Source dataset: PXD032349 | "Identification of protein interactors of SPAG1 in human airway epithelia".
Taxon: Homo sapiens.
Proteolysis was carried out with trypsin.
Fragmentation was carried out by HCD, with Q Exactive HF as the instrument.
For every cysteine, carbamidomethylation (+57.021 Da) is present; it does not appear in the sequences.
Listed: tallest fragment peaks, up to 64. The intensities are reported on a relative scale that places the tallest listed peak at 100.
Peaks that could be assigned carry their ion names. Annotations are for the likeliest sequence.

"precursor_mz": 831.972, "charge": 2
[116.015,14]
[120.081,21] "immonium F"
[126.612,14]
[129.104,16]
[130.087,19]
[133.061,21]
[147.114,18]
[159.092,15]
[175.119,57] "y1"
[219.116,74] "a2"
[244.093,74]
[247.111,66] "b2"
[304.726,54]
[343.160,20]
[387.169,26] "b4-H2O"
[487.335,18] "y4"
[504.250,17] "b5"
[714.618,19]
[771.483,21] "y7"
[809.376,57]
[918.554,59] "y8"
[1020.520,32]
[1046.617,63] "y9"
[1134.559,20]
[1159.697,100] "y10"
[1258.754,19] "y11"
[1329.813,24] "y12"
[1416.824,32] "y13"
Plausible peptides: {"M[Oxidation]VSAVLQFGNIALKR": "99%"}
Monoisotopic mass: 1661.9287 Da
Share of listed intensity explained: 60%
Backbone bonds with an ion: 9 of 14
Protein match: Myosin-14 (MYH14, Q7Z406)
Position in protein: 368-382
Protein's organism: Homo sapiens
Measured neutral mass: 1661.929 Da